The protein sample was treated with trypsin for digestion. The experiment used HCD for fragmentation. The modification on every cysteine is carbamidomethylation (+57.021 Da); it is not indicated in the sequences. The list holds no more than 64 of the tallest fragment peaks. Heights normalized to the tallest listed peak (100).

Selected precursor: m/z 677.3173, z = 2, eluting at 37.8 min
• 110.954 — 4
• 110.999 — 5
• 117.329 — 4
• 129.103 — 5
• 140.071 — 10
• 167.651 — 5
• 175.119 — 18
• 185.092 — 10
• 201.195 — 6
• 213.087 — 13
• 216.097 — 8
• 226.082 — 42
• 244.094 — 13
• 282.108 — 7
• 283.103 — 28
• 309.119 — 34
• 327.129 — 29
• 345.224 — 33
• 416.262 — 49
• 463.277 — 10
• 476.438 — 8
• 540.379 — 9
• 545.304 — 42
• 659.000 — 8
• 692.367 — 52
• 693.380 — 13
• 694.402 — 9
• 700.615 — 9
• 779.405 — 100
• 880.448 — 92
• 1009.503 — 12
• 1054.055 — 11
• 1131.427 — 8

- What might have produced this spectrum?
  ETNETSFEAGIR (99%)

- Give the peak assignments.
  {"y1": 175.119, "b2-H2O": 213.087, "TN internal": 216.097, "NE-H2O internal": 226.082, "NE internal": 244.094, "b3-H2O": 327.129, "y3": 345.224, "y4": 416.262, "y5": 545.304, "y6": 692.367, "y7": 779.405, "y8": 880.448, "y9": 1009.503}

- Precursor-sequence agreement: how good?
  -0.6 ppm, based on a calculated m/z of 677.3177.

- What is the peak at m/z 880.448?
  What appears at m/z 880.448 is y8, namely the last 8 residues (TSFEAGIR), charge 1+.